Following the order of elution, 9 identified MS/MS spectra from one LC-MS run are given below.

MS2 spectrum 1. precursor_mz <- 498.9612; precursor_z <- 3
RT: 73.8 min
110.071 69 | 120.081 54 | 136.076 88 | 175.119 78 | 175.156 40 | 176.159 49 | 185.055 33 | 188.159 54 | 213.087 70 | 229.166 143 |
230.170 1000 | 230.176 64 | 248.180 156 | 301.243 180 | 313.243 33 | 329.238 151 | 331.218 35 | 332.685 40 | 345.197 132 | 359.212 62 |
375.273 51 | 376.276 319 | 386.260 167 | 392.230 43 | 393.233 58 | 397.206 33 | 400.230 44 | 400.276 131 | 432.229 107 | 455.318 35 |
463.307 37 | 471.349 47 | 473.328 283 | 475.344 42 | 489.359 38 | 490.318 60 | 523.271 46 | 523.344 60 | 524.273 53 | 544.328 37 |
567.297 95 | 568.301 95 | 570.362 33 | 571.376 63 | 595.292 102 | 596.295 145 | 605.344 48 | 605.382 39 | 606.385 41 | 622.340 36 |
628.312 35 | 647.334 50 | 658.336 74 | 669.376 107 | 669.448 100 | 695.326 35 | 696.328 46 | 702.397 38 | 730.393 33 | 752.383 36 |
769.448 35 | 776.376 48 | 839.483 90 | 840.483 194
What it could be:
- (+229.16)-YRDEVNLK(+229.16) | 90%
Precursor error: +0.7 ppm
Bonds covered: 5 of 7
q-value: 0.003
Assigned peaks:
230.17,tag ion
376.28,y1
136.08,imm(Y)
393.23,b1
647.33,b3-NH3
776.38,b4-NH3
471.35,y2-H2O
332.69,b3²⁺
489.36,y2
397.21,b4²⁺

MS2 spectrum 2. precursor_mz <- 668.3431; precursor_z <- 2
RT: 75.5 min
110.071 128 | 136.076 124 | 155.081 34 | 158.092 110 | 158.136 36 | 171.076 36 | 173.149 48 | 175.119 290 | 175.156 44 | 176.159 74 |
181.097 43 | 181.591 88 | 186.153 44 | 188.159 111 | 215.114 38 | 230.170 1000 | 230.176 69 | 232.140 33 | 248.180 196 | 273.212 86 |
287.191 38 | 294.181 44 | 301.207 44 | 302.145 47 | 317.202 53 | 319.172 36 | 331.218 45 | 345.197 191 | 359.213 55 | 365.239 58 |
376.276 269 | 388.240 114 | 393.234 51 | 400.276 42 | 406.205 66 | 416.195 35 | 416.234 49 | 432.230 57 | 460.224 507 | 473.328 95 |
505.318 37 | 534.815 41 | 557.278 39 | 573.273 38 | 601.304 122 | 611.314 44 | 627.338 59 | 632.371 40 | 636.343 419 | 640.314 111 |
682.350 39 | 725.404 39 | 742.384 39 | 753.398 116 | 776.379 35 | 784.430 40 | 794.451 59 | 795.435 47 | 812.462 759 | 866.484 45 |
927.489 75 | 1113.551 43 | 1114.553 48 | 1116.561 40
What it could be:
- (+229.16)-DDPM(+15.99)LLSSGR | 99%
Precursor error: +1.0 ppm
Bonds covered: 8 of 9
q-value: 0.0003
From protein: Protein-L-isoaspartate(D-aspartate) O-methyltransferase (PCMT1, P80895)
Assigned peaks:
230.17,tag ion
812.46,y8-CH4SO
460.22,b2
636.34,precursor-CH4SO²⁺
175.12,y1
345.20,b1
753.40,b5-CH4SO
640.31,b4-CH4SO
158.09,y1-NH3
927.49,y9-CH4SO
406.21,y4
432.23,a2
317.20,a1
302.15,y3-NH3
866.48,b6-CH4SO
632.37,y6
557.28,b3
215.11,y2-NH3
319.17,y3
232.14,y2

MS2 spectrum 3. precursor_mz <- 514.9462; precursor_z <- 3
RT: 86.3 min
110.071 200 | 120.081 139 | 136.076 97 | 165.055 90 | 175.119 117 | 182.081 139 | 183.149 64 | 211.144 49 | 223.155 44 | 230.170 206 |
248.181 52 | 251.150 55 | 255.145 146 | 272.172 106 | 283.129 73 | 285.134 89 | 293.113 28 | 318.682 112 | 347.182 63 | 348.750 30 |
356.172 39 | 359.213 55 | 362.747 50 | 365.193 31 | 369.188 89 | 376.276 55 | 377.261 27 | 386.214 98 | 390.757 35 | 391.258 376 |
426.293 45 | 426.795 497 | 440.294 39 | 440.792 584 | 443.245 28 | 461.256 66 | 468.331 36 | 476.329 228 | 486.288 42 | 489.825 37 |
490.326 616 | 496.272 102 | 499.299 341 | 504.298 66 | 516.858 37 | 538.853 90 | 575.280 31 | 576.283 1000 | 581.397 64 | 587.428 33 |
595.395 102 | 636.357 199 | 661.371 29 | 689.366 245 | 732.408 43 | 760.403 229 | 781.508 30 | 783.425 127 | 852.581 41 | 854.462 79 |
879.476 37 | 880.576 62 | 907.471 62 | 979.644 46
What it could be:
- (+229.16)-SGSDIAFHLNPR | 99%
Precursor error: +0.9 ppm
Bonds covered: 9 of 11
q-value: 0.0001
From protein: Galectin (LGALS9, A0A0B8RTI7)
Assigned peaks:
576.28,b4
499.30,y4
689.37,b5
760.40,b6
230.17,tag ion
110.07,imm(H)
636.36,y5
255.15,y2-NH3
120.08,imm(F)
783.43,y6
175.12,y1
318.68,y5²⁺
272.17,y2
386.21,y3
285.13,int(FH)
369.19,y3-NH3
854.46,y7
461.26,b3
907.47,b7
251.15,int(HL)
223.16,int(HL-CO)
732.41,a6
356.17,int(AFH)
879.48,a7
365.19,int(HLN)
661.37,a5
443.25,b3-H2O

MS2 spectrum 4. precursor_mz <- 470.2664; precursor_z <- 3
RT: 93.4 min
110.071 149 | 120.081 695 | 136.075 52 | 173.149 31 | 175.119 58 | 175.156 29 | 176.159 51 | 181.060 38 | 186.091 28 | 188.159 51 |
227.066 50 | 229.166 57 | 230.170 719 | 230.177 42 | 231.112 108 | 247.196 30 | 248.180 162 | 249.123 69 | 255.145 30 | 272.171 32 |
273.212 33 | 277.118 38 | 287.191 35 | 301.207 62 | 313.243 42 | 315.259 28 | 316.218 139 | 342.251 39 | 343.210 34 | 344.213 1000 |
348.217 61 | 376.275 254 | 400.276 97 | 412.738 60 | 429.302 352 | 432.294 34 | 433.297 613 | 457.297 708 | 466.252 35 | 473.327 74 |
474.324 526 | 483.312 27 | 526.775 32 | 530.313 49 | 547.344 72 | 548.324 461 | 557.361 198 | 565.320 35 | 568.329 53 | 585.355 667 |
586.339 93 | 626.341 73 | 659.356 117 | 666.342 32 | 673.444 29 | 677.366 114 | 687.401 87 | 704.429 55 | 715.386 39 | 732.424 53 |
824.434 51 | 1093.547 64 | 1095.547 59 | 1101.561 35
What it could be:
- (+229.16)-NLQFEDGK(+229.16) | 99%
Precursor error: +0.7 ppm
Bonds covered: 7 of 7
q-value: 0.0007
Assigned peaks:
344.21,b1
230.17,tag ion
457.30,b2
120.08,imm(F)
585.36,b3
433.30,y2
548.32,y3
429.30,a2
376.28,y1
557.36,a3
316.22,a1
659.36,y4-H2O
677.37,y4
249.12,int(FE-CO)
704.43,a4
568.33,b3-NH3
732.42,b4
824.43,y5
530.31,y3-H2O
277.12,int(FE)

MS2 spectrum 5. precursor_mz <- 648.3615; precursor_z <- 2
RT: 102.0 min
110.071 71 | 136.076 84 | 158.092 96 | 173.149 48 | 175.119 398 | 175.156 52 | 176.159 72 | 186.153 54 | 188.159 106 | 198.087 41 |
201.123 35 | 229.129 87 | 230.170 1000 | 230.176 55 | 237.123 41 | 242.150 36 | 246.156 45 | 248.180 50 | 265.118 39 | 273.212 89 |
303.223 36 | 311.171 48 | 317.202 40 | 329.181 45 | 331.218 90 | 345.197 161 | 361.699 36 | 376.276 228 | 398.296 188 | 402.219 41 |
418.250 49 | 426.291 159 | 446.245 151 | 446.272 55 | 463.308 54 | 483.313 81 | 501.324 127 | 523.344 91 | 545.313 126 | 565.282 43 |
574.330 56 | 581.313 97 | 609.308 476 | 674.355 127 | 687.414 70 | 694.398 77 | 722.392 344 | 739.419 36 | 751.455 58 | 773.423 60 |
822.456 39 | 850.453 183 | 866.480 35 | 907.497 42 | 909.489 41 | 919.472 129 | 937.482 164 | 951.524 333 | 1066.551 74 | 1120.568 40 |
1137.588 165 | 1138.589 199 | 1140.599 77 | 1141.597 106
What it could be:
- (+229.16)-DTYLQSLAR | 99%
Precursor error: +0.0 ppm
Bonds covered: 8 of 8
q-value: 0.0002
Assigned peaks:
230.17,tag ion
609.31,b3
175.12,y1
722.39,b4
951.52,y8
850.45,b5
937.48,b6
345.20,b1
446.25,b2
919.47,b6-H2O
581.31,a3
158.09,y1-NH3
229.13,y2-NH3
136.08,imm(Y)
694.40,a4
687.41,y6
574.33,y5
446.27,y4
418.25,a2
311.17,int(LQS-H2O)
246.16,y2
329.18,int(LQS)
909.49,a6
237.12,int(TY-CO)
317.20,a1
822.46,a5
265.12,int(TY)
242.15,int(LQ)
201.12,int(SL)

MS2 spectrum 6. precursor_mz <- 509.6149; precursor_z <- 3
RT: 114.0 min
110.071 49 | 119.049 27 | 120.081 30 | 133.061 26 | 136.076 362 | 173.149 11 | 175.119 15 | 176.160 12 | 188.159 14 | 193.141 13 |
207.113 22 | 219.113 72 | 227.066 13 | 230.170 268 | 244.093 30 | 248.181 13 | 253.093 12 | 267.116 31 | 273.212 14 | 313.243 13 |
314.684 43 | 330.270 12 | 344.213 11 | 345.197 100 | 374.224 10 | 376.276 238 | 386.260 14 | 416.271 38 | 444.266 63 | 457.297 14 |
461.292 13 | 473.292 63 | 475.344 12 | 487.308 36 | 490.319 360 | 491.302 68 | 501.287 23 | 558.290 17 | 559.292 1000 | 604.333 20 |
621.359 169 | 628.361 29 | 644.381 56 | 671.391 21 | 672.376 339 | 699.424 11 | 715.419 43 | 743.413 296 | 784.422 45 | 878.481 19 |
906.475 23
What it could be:
- (+229.16)-DVDIAYMNK(+229.16) | 99%
Precursor error: +0.8 ppm
Bonds covered: 8 of 8
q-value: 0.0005
Assigned peaks:
559.29,b3
136.08,imm(Y)
490.32,y2
672.38,b4
743.41,b5
230.17,tag ion
376.28,y1
621.36,y3
345.20,b1
473.29,y2-NH3
444.27,b2
644.38,a4
784.42,y4
715.42,a5
416.27,a2
906.48,b6
604.33,y3-NH3
878.48,a6

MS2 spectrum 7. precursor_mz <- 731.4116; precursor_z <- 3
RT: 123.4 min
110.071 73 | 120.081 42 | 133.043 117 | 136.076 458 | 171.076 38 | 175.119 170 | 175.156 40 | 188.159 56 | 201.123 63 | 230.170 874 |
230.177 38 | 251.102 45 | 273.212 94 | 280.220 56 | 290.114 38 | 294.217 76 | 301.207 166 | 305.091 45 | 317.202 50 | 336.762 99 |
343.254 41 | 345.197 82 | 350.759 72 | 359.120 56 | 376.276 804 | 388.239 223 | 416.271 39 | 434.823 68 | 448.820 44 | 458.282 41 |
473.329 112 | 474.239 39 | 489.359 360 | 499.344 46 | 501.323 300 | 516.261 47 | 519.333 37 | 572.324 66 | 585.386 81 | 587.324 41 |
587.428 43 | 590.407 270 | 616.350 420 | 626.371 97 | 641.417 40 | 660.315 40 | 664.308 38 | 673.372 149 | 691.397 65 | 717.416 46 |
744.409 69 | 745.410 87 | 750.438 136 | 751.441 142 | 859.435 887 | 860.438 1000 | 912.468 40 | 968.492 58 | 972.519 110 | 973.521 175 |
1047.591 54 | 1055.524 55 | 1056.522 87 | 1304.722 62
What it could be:
- (+229.16)-K(+229.16)LPVTTAMVEC(+57.02)SLER | 90%
Precursor error: +0.9 ppm
Bonds covered: 7 of 14
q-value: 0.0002
Assigned peaks:
230.17,tag ion
175.12,y1
133.04,imm(C(cam))
585.39,b7²⁺
294.22,b1²⁺
350.76,b2²⁺
499.34,b5²⁺
448.82,b4²⁺
587.43,b1
664.31,y5

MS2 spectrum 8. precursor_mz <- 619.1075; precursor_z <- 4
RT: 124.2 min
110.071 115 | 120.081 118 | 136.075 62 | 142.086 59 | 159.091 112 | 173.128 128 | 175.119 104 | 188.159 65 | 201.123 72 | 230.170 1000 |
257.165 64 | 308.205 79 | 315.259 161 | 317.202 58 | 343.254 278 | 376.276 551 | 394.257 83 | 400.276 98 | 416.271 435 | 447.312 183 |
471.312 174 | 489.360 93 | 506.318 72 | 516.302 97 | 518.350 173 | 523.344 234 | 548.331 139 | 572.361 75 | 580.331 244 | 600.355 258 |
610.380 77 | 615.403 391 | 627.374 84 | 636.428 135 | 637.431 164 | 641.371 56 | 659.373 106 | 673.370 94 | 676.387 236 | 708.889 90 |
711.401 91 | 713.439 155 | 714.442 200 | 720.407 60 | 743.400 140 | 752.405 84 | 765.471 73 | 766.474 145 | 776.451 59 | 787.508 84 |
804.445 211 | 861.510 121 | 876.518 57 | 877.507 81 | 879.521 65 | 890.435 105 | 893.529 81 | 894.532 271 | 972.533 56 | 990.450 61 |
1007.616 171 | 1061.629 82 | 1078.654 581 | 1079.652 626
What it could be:
- (+229.16)-K(+229.16)AEPM(+15.99)QWASLELPAAK(+229.16) | 99%
Precursor error: -0.4 ppm
Bonds covered: 10 of 15
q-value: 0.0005
Assigned peaks:
230.17,tag ion
376.28,y1
615.40,y4
580.33,b6²⁺
447.31,y2
518.35,y3
743.40,b9-H2O²⁺
159.09,imm(W)
516.30,b5²⁺
673.37,b7²⁺
708.89,b8²⁺
787.51,b3
752.41,b9²⁺
394.26,b3²⁺
308.21,y4²⁺

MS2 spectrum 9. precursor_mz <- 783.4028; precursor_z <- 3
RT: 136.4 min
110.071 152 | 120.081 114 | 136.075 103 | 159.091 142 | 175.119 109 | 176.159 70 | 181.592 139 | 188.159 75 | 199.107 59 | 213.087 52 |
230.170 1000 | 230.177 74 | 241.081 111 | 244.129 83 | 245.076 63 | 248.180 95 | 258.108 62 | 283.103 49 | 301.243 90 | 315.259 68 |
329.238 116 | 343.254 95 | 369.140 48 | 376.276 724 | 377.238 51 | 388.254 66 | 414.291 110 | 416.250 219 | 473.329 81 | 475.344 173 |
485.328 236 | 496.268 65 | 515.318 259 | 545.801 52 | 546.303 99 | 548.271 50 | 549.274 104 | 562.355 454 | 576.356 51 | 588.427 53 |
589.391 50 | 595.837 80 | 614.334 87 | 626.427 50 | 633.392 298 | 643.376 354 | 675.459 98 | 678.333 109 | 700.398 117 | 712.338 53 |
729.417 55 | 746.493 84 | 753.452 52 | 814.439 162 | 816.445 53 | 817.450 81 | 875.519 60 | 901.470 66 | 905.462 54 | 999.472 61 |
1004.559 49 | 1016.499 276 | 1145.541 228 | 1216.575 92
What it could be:
- (+229.16)-WVQGNSDEAQEELAWK(+229.16) | 99%
Precursor error: +0.7 ppm
Bonds covered: 14 of 15
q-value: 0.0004
Assigned peaks:
230.17,tag ion
376.28,y1
562.36,y2
643.38,b3
633.39,y3
1016.50,b7
515.32,b2
1145.54,b8
416.25,b1
814.44,b5
159.09,imm(W)
700.40,b4
1216.58,b9
901.47,b6
388.25,a1
245.08,int(DE)
258.11,int(QE)
999.47,b7-NH3
875.52,y5
1004.56,y6
Looks chimeric with: (+229.16)-IAAPM(+15.99)SPEENEAIASIVK(+229.16) [z=3] - b2 414.29, y2 475.34, b3 485.33, y3 588.43, y4 675.46, b5 729.42, y5 746.49, b6 816.45

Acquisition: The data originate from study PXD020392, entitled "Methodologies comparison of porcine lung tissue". The biological material was derived from Sus scrofa domesticus. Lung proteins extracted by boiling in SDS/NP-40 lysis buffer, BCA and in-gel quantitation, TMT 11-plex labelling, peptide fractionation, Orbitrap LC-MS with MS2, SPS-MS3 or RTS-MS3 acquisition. Sample conditions: material: lung tissue; tmt mix: control and hydrogen sulfide inhalation lung samples; fraction: fraction 4. Protein digestion was performed with trypsin. Mass spectrometer: Orbitrap Fusion Lumos. Fragmentation method: HCD.